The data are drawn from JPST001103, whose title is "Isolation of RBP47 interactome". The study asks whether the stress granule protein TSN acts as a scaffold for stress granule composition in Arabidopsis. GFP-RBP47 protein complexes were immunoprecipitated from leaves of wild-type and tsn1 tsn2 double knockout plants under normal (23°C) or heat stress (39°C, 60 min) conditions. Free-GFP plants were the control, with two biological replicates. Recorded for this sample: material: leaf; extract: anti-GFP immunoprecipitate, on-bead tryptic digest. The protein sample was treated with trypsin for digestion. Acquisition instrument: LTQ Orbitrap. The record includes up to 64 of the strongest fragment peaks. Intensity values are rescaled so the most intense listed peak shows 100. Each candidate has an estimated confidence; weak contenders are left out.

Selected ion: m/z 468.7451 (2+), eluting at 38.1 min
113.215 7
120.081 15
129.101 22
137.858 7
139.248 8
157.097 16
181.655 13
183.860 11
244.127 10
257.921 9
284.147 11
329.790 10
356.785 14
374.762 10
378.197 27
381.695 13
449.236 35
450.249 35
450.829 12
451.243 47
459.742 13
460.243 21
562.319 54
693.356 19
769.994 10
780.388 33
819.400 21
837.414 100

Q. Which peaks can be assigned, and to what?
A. {"378.197": "y4", "449.236": "y5", "562.319": "y6", "693.356": "y7", "780.388": "y8", "837.414": "y9", "157.097": "b2", "244.127": "b3", "381.695": "y8-H2O^2+", "819.400": "y9-H2O", "129.101": "a2", "459.742": "p-H2O^2+"}

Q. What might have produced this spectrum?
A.
1) VGSMLASGSK 99%

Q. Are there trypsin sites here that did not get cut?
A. No, none.

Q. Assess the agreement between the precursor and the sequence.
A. Theoretical m/z 468.7446; mass error +1.1 ppm.

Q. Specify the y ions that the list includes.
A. y4, y5, y6, y7, y8 and y9.